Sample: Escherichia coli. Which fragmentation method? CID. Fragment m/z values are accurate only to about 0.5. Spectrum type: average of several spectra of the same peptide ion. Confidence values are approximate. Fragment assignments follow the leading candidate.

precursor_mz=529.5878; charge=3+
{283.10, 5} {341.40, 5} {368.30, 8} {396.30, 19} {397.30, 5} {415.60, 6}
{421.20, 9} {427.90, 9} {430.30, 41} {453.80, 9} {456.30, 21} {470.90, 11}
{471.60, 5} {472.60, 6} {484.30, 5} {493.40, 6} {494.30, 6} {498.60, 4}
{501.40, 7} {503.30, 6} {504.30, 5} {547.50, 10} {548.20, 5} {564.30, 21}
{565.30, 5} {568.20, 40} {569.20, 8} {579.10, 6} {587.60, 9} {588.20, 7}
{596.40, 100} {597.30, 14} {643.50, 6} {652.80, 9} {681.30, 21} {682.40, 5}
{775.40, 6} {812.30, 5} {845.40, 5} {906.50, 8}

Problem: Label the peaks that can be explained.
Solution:
- y(3) +MDR, 421.20
- y(4) +M(ox), 568.20
- y(5) +L, 681.30
- y(6) +M, 812.30
- y(10)++, 596.40
- y(11)++ +L, 652.80
- b(3) +GPQ, 283.10
- b(4) +L, 396.30
- b(5) +P, 493.40
- b(6) +A, 564.30
- b(8) +PN, 775.40
- b(9) +M, 906.50
- b(9)++, 453.80
- b(10)-H2O++, 501.40
- b(4) isotope, 397.30
- b(6) isotope, 565.30
- y(4) isotope, 569.20
- y(5) isotope, 682.40

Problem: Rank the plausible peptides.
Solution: {"GPQLPAPNMLM(ox)MDR": "85%", "GPQLPAPNMLMM(ox)DR": "10%"}
The peaks do not settle the modification site.

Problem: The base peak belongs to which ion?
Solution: m/z: 596.40 | Ion: y(10)++ | Description: the last 10 residues (PAPNMLMMDR), charge 2+

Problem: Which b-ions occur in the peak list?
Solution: b3, b4, b5, b6, b8 and b9.